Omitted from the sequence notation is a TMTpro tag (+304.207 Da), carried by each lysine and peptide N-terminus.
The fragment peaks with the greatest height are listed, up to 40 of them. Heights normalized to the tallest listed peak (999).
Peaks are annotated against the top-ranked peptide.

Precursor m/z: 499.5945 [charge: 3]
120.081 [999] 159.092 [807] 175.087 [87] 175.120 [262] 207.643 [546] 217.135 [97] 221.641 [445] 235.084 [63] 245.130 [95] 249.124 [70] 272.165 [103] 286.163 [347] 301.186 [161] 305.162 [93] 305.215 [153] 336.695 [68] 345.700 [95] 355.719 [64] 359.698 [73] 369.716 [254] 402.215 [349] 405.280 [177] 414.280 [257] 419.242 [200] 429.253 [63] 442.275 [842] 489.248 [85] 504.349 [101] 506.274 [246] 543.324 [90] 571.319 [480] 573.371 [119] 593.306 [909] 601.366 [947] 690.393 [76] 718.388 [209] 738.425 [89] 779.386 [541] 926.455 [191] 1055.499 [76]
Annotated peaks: 175.120 y1 +R | 419.242 y3 +PF | 506.274 y4 +S | 593.306 y5 +S | 779.386 y6 +W | 926.455 y7 +F | 1055.499 y8 +E | 442.275 b1 +H | 221.641 b1 2+ | 571.319 b2 +E | 286.163 b2 2+ | 718.388 b3 +F | 359.698 b3 2+ | 305.162 y2-NH3 | 402.215 y3-NH3 | 489.248 y4-NH3 | 245.130 y4-NH3 2+ | 414.280 a1 | 543.324 a2 | 690.393 a3 | 120.081 imm F | 159.092 imm W | 305.215 cleaved tag
Possible sequences:
  HEFWSSPFR | secure
Molecular formula: C65[13C]7H98N16[15N]2O17 | Calculated mass: 1495.7533 Da | Mass error: +5.6 ppm | Protein match: Growth/differentiation factor 10 (Gdf10, P97737) | Position in protein: 318-326 | Organism: Mus musculus | Stretches of unproven order: P7-F8

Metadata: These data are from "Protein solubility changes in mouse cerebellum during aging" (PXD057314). In terms of species, the sample is from Mus musculus. Experimental condition: run type: fraction series; material: cerebellum; fraction: 20. Peptides were generated by digestion with trypsin. Instrument and fragmentation method: Orbitrap Exploris 480, HCD.